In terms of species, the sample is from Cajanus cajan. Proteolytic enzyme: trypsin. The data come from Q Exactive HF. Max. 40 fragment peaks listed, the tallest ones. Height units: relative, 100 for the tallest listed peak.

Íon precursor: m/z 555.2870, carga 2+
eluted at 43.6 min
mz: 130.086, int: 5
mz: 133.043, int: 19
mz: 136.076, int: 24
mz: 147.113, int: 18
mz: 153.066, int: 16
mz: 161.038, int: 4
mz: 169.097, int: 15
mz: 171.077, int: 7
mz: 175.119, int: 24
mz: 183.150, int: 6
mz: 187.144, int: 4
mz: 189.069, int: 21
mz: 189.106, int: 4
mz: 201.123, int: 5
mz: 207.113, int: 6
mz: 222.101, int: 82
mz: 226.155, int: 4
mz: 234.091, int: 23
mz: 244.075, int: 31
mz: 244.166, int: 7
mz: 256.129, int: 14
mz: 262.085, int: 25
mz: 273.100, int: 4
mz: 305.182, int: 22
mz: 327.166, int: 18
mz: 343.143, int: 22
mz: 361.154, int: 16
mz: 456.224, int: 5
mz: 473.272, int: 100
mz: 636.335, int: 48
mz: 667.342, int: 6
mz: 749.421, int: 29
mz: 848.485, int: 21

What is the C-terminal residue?
It is lysine (K).

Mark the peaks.
130.086  y1-NH3+
133.043  a1+
136.076  imm. Y
147.113  y1+
169.097  PA internal
201.123  y2-NH3+
234.091  a2+
244.075  b2-H2O+
256.129  PAS internal
262.085  b2+
305.182  y3+
327.166  PASA internal
343.143  b3-H2O+
361.154  b3+
456.224  b4-H2O+
473.272  y5+
636.335  y6+
749.421  y7+
848.485  y8+

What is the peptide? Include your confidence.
{"C(cam)TVLYPASAK": 0.99}

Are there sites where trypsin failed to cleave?
None.

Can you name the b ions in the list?
b2 and b3.

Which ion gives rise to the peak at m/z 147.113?
For m/z 147.113, the assignment is y1+: the last residue (K), charge 1+.